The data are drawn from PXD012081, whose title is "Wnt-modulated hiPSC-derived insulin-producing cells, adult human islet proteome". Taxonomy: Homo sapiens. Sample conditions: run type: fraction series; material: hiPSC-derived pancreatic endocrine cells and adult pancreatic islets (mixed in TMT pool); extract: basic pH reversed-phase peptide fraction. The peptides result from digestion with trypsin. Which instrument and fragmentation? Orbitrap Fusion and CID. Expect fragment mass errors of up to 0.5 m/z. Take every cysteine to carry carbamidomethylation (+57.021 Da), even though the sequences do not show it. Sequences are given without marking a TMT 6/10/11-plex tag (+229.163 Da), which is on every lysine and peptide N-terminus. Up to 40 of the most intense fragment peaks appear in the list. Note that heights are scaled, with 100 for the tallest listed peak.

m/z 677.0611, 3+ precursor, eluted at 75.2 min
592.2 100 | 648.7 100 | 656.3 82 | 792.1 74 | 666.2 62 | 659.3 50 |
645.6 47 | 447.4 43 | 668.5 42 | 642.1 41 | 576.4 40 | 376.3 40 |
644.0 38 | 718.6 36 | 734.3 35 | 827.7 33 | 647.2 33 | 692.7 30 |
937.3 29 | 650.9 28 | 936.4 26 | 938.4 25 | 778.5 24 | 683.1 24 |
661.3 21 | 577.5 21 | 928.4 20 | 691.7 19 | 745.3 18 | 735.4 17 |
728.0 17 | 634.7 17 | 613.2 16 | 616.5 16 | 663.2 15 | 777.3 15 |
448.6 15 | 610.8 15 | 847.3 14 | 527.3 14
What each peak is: 376.3 is y1, 447.4 is y2, 576.4 is y3, 734.3 is y5, 527.3 is b7^2+, 592.2 is b8^2+, 648.7 is b9^2+, 792.1 is b12^2+, 827.7 is b13^2+, 683.1 is b10-H2O^2+, 577.5 is y3 13C, 735.4 is y5 13C
Top hit: RNIPETLELSAEAK
Match confidence: 0.99
Other contenders: none
Modifications: only the fixed ones
Elemental formula: C83[13C]8H155N21[15N]2O28
Organism: Homo sapiens
Measured neutral mass: 2028.161 Da